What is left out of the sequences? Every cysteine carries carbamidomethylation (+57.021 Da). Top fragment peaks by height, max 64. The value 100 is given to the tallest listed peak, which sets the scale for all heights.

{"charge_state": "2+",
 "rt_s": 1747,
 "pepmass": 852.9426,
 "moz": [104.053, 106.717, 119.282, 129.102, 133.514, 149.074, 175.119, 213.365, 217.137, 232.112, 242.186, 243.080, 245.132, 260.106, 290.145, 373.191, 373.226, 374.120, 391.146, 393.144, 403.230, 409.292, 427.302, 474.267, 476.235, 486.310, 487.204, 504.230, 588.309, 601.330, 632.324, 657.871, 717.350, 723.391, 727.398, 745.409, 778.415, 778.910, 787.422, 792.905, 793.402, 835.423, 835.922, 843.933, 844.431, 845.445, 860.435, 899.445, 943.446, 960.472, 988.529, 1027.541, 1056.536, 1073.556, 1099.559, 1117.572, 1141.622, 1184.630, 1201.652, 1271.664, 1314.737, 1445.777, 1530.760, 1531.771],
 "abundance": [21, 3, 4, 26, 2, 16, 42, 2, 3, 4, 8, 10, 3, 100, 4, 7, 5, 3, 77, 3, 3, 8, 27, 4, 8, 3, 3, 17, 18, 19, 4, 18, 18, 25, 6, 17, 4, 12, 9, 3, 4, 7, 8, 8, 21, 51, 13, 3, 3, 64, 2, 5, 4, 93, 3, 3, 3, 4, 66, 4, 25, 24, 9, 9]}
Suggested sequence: MQMLKLDKENAIDR, uncertain / MQMLKLDKENALDR, uncertain
I/L variants: identical fragment masses.
Measured neutral mass: 1703.871 Da
Fragment ions (best match):
| m/z | ion |
|---|---|
| 104.053 | M immonium |
| 175.119 | y1 |
| 217.137 | int. ML-CO |
| 232.112 | a2 |
| 242.186 | int. LK |
| 243.080 | b2-NH3 |
| 245.132 | int. ML |
| 260.106 | b2 |
| 290.145 | y2 |
| 373.191 | int. QML |
| 373.226 | int. MLK |
| 374.120 | b3-NH3 |
| 391.146 | b3 |
| 403.230 | y3 |
| 474.267 | y4 |
| 476.235 | a4 |
| 486.310 | int. MLKL |
| 487.204 | b4-NH3 |
| 504.230 | b4 |
| 588.309 | y5 |
| 601.330 | y10++ |
| 632.324 | b5 |
| 657.871 | y11++ |
| 717.350 | y6 |
| 723.391 | y12++ |
| 727.398 | b6-H2O |
| 745.409 | b6 |
| 778.415 | y13-H2O++ |
| 778.910 | y13-NH3++ |
| 787.422 | y13++ |
| 843.933 | p-H2O++ |
| 844.431 | p-NH3++ |
| 845.445 | y7 |
| 860.435 | b7 |
| 943.446 | y8-NH3 |
| 960.472 | y8 |
| 988.529 | b8 |
| 1056.536 | y9-NH3 |
| 1073.556 | y9 |
| 1099.559 | b9-H2O |
| 1117.572 | b9 |
| 1184.630 | y10-NH3 |
| 1201.652 | y10 |
| 1314.737 | y11 |
| 1445.777 | y12 |
| 1530.760 | b13 |
| 1531.771 | b13 M+1 |

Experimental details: The sample was sourced from Homo sapiens. Recorded for this sample: material: right atrium biopsy; clinical group: mitral valve regurgitation; fraction: 6. The digesting enzyme was trypsin. Instrument: Q Exactive; fragmentation: HCD.